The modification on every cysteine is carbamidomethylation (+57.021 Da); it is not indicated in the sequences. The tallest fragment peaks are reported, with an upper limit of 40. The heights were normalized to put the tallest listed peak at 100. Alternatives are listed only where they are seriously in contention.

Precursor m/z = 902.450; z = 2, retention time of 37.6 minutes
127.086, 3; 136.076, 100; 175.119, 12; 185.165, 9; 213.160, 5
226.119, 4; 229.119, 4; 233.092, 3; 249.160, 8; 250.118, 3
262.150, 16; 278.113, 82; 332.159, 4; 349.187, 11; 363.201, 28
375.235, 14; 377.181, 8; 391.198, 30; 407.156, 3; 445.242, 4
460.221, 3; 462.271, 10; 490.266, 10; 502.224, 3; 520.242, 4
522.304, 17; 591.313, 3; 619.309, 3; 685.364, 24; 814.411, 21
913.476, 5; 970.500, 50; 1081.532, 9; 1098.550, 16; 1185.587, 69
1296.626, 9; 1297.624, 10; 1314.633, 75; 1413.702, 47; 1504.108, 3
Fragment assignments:
175.119 y1 +R
262.150 y2 +S
375.235 y3 +L
522.304 y4 +F
685.364 y5 +Y
814.411 y6 +E
913.476 y7 +V
970.500 y8 +G
1098.550 y9 +Q
1185.587 y10 +S
1314.633 y11 +E
1413.702 y12 +V
278.113 b3 +GGY
391.198 b4 +I
490.266 b5 +V
619.309 b6 +E
1081.532 y9-NH3
1296.626 y11-H2O
250.118 a3
363.201 a4
462.271 a5
591.313 a6
185.165 IV-CO internal
213.160 IV internal
229.119 VE internal
136.076 immonium Y
1297.624 y11-H2O iso1
Hits: {"GGYIVESQGVEYFLSR": "secure, 99%"}
Mods: none
Chemical formula: C82H122N20O26
Calculated monoisotopic mass: 1802.8839 Da
Explained intensity: 92%
Cleavages seen: 13 of 15
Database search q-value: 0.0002
Species: Helicobacter pylori
Order taken from the database: G1-Y3

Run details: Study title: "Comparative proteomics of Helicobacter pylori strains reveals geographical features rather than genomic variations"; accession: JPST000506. Sample details: organism: Helicobacter pylori. Digested with trypsin.